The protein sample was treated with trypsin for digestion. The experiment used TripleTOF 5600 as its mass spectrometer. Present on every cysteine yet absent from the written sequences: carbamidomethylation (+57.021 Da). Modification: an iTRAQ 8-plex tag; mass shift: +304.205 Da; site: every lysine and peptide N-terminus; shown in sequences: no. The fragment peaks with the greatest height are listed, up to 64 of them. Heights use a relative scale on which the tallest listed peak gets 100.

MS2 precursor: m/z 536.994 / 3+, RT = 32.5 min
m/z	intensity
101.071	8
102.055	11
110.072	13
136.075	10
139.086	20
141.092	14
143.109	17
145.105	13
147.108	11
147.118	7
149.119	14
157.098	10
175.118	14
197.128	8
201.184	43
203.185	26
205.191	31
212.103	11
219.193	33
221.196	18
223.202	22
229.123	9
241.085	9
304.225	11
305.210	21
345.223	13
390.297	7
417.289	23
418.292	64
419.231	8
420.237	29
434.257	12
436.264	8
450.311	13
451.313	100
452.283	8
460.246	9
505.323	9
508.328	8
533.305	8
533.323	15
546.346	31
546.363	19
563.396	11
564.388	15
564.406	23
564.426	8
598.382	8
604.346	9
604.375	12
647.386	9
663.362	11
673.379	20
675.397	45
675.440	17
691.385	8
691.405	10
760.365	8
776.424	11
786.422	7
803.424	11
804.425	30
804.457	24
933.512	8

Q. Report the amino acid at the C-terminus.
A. Lysine (K)

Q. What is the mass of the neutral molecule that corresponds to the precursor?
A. Subtract 1.00728 from the m/z and multiply the result by 3: 1607.960 Da.

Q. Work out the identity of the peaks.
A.
- 101.071: imm Q
- 102.055: imm E
- 305.210: tag ion
- 390.297: a1
- 418.292: b1
- 451.313: y1
- 546.363: b2
- 564.406: y2
- 675.397: b3
- 675.440: y3-NH3
- 786.422: b4-H2O
- 804.425: b4

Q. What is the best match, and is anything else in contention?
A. LQEEIQLK
Chance of being right: 99%
Also possible: nothing close

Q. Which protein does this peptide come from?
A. Desmin (DES, A0ABI7XZW9), residues 238 to 245.

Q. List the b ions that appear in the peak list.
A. b1, b2, b3 and b4.

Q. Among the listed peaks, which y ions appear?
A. y1 and y2.

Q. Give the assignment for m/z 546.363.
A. The annotation at m/z 546.363 is b2, which stands for the first 2 residues (LQ), charge 1+.